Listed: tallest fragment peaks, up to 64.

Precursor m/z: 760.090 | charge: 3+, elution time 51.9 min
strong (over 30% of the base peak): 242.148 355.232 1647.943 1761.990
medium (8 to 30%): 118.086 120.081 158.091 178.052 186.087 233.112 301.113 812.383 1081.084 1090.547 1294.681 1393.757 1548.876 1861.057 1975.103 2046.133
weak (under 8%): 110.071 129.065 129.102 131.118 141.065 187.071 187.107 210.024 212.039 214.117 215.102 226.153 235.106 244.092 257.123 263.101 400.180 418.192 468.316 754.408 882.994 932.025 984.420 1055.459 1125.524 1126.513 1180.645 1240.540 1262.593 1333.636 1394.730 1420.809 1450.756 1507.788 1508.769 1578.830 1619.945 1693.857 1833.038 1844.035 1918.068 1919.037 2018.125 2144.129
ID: LQLLPKGTGRNLEGAVNVGGADV (99%)
Chemical formula: C98H168N30O32 | Calculated monoisotopic mass: 2277.2441 Da | Intensity explained: 63% | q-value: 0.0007 | Protein: Receptor-type tyrosine-protein phosphatase-like N (Ptprn, Q60673) | Location: 363-385 | Organism: Mus musculus | Observed mass: 2277.248 Da | Stretches of unproven order: L1-Q2, P5-E13, G14-A15
What each peak is: 118.086 -> y1+; 129.065 -> internal GA; 187.071 -> internal EG; 214.117 -> internal VN; 215.102 -> y2-H2O+; 226.153 -> internal PK; 233.112 -> y2+; 242.148 -> b2+; 244.092 -> internal GAD; 301.113 -> internal GGAD; 355.232 -> b3+; 400.180 -> y5-H2O+; 418.192 -> y5+; 468.316 -> b4+; 754.408 -> parent-NH3+++; 1081.084 -> b22++; 1420.809 -> b13+; 1548.876 -> b15+; 1619.945 -> a16+; 1647.943 -> b16+; 1761.990 -> b17+; 1833.038 -> a18+; 1844.035 -> b18-NH3+; 1861.057 -> b18+; 1918.068 -> b19+; 1975.103 -> b20+; 2018.125 -> a21+; 2046.133 -> b21+; 2144.129 -> b22-NH3+
Likely interfering peptide: NAAGDPNRESLDFL, 2+, precursor 759.86. Ions: 186.087 -> b2+; 257.123 -> b3+; 1090.547 -> y9+; 1125.524 -> b11+; 1240.540 -> b12+; 1262.593 -> y11+; 1333.636 -> y12+

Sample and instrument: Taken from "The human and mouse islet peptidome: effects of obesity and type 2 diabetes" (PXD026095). Species listed for the study: Homo sapiens and Mus musculus. Protease treatment was omitted before the peptides were measured. Acquisition instrument: Q Exactive.